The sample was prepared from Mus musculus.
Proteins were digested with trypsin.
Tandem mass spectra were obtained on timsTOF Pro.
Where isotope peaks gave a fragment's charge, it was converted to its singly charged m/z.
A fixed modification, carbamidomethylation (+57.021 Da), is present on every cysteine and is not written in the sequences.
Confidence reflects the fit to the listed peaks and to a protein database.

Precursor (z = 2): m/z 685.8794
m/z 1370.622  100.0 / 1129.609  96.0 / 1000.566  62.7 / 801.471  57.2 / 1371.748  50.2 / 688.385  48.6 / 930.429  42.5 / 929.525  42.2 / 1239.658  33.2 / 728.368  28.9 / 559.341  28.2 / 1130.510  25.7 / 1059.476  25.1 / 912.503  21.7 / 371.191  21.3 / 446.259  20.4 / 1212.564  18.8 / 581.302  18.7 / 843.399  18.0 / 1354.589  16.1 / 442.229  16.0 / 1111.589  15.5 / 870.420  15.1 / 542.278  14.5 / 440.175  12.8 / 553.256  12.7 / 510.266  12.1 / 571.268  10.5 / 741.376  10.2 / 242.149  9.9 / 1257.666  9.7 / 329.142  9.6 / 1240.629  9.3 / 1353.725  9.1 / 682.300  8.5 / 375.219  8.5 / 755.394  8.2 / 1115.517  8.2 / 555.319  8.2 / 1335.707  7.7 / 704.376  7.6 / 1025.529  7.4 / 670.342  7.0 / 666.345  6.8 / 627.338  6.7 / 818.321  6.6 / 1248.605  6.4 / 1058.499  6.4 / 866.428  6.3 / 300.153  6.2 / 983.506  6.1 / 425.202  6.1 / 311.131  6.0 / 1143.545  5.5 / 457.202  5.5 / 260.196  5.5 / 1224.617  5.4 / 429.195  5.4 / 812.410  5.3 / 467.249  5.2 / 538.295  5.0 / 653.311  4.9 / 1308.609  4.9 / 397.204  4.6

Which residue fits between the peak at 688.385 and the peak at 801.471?
A gap of 113.086 fits leucine or isoleucine (L/I), residue mass 113.084.

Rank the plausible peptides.
LQEAQLELADIK
ID confidence: 0.99

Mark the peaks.
1129.609 → y10
1000.566 → y9
801.471 → y7
688.385 → y6
929.525 → y8
1239.658 → y11-H2O
559.341 → y5
912.503 → y8-NH3
371.191 → b3
446.259 → y4
442.229 → b4
1111.589 → y10-H2O
553.256 → b5-NH3
242.149 → b2
1257.666 → y11
329.142 → int(QEA)
1240.629 → y11-NH3
375.219 → y3
666.345 → b6-NH3
300.153 → int(LAD)
425.202 → b4-NH3
311.131 → int(QEA-H2O)
457.202 → int(QEAQ)
260.196 → y2
429.195 → int(ELAD)
812.410 → b7

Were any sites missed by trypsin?
Zero.